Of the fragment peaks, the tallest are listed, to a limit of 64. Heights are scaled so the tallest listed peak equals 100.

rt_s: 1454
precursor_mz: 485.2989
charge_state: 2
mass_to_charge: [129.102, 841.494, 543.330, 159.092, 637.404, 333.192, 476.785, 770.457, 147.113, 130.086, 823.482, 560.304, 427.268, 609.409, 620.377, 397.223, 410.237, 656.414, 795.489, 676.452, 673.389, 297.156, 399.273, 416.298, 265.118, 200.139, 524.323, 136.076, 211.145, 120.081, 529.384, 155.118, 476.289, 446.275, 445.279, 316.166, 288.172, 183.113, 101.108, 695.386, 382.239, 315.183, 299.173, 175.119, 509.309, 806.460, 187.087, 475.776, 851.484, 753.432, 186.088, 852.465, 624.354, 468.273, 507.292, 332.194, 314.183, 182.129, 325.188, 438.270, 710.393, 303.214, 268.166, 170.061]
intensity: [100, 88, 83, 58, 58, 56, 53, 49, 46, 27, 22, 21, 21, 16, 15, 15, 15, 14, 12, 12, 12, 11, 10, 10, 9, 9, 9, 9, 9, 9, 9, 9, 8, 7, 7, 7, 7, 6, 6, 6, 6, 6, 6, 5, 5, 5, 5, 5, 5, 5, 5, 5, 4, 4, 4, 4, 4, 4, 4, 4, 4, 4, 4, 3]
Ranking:
1) KANLPLWK [confident, 99%]
Elemental formula: C47H76N12O10; Error: +2.6 ppm; Matched intensity: 83%; Precursor neutral mass: 968.583 Da; Order not fixed by the main ion series: none
Ion assignments: 101.108 a1 | 129.102 y1-18 | 130.086 y1-17 | 147.113 y1 | 159.092 immonium W | 182.129 b2-18 | 183.113 b2-17 | 186.088 int. AN | 200.139 b2 | 211.145 int. LP | 297.156 b3-17 | 299.173 int. ANL | 314.183 b3 | 315.183 y2-18 | 316.166 y2-17 | 325.188 int. NLP | 333.192 y2 | 397.223 int. PLW | 399.273 a4 | 410.237 b4-17 | 427.268 b4 | 438.270 int. NLPL | 446.275 y3 | 476.289 precursor-18^2+ | 476.785 precursor-17^2+ | 507.292 b5-17 | 524.323 b5 | 543.330 y4 | 609.409 a6 | 620.377 b6-17 | 637.404 b6 | 656.414 y5 | 753.432 y6-17 | 770.457 y6 | 795.489 a7 | 806.460 b7-17 | 823.482 b7 | 841.494 y7

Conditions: Species in the dataset: Cellulophaga lytica and Pseudosulfitobacter pseudonitzschiae. The sample: material: cells from agar colonies; medium: RMAR agar (1.2% agar). Proteins were digested with trypsin. Instrument used: Orbitrap Exploris 480. Fragmentation used: HCD.